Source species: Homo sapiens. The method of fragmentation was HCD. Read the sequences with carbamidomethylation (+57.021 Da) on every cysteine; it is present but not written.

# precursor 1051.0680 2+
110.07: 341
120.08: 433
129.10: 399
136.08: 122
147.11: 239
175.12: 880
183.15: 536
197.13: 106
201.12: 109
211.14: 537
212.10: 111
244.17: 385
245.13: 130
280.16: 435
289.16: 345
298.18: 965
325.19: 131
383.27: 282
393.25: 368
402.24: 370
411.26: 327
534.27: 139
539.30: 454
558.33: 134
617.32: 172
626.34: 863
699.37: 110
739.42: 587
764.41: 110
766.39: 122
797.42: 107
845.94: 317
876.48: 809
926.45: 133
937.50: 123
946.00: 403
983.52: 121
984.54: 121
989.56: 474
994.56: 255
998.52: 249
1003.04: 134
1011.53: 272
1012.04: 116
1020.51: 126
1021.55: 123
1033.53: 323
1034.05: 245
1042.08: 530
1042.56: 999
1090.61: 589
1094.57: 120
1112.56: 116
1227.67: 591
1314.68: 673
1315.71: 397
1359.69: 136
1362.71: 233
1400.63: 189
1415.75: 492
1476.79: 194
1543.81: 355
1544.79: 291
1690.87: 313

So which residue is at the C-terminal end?
Arginine, symbol R.

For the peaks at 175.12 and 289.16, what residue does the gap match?
Gap: 114.04 | Match: asparagine (N) | Residue mass: 114.04

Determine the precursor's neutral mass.
Using (m/z − 1.00728) × 2, the mass is 2100.121 Da.

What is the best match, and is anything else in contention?
PLSLFQTSHTLHLSHLNR
Match probability: 99%

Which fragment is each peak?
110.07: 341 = imm(H)
120.08: 433 = imm(F)
129.10: 399 = unassigned
136.08: 122 = unassigned
147.11: 239 = unassigned
175.12: 880 = y1
183.15: 536 = a2
197.13: 106 = unassigned
201.12: 109 = int. LS
211.14: 537 = b2
212.10: 111 = unassigned
244.17: 385 = unassigned
245.13: 130 = unassigned
280.16: 435 = b3-H2O
289.16: 345 = y2
298.18: 965 = b3
325.19: 131 = unassigned
383.27: 282 = a4
393.25: 368 = b4-H2O
402.24: 370 = y3
411.26: 327 = b4
534.27: 139 = unassigned
539.30: 454 = y4
558.33: 134 = b5
617.32: 172 = unassigned
626.34: 863 = y5
699.37: 110 = y12-H2O²⁺
739.42: 587 = y6
764.41: 110 = unassigned
766.39: 122 = unassigned
797.42: 107 = unassigned
845.94: 317 = y14²⁺
876.48: 809 = y7
926.45: 133 = unassigned
937.50: 123 = y16-NH3²⁺
946.00: 403 = y16²⁺
983.52: 121 = unassigned
984.54: 121 = unassigned
989.56: 474 = y8
994.56: 255 = unassigned
998.52: 249 = unassigned
1003.04: 134 = unassigned
1011.53: 272 = b9
1012.04: 116 = unassigned
1020.51: 126 = unassigned
1021.55: 123 = unassigned
1033.53: 323 = unassigned
1034.05: 245 = unassigned
1042.08: 530 = unassigned
1042.56: 999 = precursor-NH3²⁺
1090.61: 589 = y9
1094.57: 120 = b10-H2O
1112.56: 116 = b10
1227.67: 591 = y10
1314.68: 673 = unassigned
1315.71: 397 = unassigned
1359.69: 136 = unassigned
1362.71: 233 = b12
1400.63: 189 = unassigned
1415.75: 492 = y12
1476.79: 194 = unassigned
1543.81: 355 = y13
1544.79: 291 = unassigned
1690.87: 313 = y14

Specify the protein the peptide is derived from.
Cell cycle and apoptosis regulator protein 2 (CCAR2, Q8N163), residues 163 to 180.

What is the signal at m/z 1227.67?
The ion at m/z 1227.67 is y10, corresponding to the last 10 residues (HTLHLSHLNR), charge 1+.

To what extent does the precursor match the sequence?
Calculation gives m/z 1051.0687, hence an error of -0.7 ppm.